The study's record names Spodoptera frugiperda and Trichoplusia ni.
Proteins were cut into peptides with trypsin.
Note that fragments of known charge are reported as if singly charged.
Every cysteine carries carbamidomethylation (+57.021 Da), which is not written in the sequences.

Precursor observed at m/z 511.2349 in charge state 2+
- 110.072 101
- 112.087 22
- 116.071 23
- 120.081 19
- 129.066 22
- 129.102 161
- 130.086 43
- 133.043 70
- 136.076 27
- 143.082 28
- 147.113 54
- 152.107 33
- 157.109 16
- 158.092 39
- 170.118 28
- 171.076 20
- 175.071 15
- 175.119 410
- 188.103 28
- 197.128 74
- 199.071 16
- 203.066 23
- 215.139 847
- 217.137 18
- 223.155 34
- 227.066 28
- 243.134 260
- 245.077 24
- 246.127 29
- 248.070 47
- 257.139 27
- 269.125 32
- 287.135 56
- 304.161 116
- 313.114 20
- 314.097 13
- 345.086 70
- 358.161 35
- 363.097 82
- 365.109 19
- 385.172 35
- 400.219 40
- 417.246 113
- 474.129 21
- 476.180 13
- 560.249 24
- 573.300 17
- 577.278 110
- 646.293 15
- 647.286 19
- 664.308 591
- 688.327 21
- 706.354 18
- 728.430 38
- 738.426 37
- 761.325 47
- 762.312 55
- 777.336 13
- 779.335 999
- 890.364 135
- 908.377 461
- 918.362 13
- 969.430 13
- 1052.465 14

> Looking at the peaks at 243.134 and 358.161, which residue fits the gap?
The gap is 115.027, which matches aspartate (D), residue mass 115.027.

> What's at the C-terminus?
Arginine, R.

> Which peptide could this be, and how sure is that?
LEDSCIER
ID confidence: 0.99

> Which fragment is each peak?
y1 = 175.119, y2 = 304.161, y3 = 417.246, y4 = 577.278, y5 = 664.308, y6 = 779.335, y7 = 908.377, b2 = 243.134, b3 = 358.161, y1-H2O = 157.109, y1-NH3 = 158.092, y2-NH3 = 287.135, y3-NH3 = 400.219, y4-NH3 = 560.249, y5-H2O = 646.293, y5-NH3 = 647.286, y6-H2O = 761.325, y6-NH3 = 762.312, y7-H2O = 890.364, a2 = 215.139, int DS-CO = 175.071, int DS = 203.066, int ED-H2O = 227.066, int ED = 245.077, int SC = 248.070, int DSC-H2O = 345.086, int DSC = 363.097, int DSCI = 476.180, imm. R-NH3 = 112.087, imm. C(cam) = 133.043

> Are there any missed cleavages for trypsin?
Missed sites: 0.

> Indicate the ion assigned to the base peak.
That peak, m/z 779.335, is y6: the last 6 residues (DSCIER), charge 1+.

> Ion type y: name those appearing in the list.
y1, y2, y3, y4, y5, y6 and y7.